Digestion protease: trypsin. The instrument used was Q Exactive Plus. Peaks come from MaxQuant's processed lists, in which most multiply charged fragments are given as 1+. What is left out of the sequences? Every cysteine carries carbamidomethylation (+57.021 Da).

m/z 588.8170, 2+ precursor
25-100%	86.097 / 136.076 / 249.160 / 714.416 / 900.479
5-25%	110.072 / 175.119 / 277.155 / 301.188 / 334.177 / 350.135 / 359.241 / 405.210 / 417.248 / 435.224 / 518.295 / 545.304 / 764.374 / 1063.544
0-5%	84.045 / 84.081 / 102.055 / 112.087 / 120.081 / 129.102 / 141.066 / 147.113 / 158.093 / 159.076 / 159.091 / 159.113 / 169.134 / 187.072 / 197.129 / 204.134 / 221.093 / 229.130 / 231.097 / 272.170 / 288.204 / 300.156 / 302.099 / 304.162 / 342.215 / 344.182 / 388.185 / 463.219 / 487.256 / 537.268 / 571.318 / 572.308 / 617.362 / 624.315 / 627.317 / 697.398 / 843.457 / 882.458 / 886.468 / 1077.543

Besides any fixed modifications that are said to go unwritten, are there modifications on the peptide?
No, nothing to report.

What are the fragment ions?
{"175.119": "y1 +R", "304.162": "y2 +E", "405.210": "y3 +T", "518.295": "y4 +I", "617.362": "y5 +V", "714.416": "y6 +P", "843.457": "y7 +E", "900.479": "y8 +G", "1063.544": "y9 +Y", "277.155": "b2 +LY", "334.177": "b3 +G", "463.219": "b4 +E", "158.093": "y1-NH3", "388.185": "y3-NH3", "249.160": "a2", "435.224": "a4", "159.076": "int. GE-CO", "169.134": "int. PV-CO", "187.072": "int. GE", "197.129": "int. PV", "221.093": "int. YG", "231.097": "int. TE", "344.182": "int. ITE", "350.135": "int. YGE", "84.045": "imm E-H2O", "86.097": "imm L/I", "102.055": "imm E", "112.087": "imm R-NH3", "136.076": "imm Y"}

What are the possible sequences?
LYGEPVITER, almost certain

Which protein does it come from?
CTP synthase (pyrG, A0A155Z004), residues 457 to 466 (not unique: other genes encoding it, 1).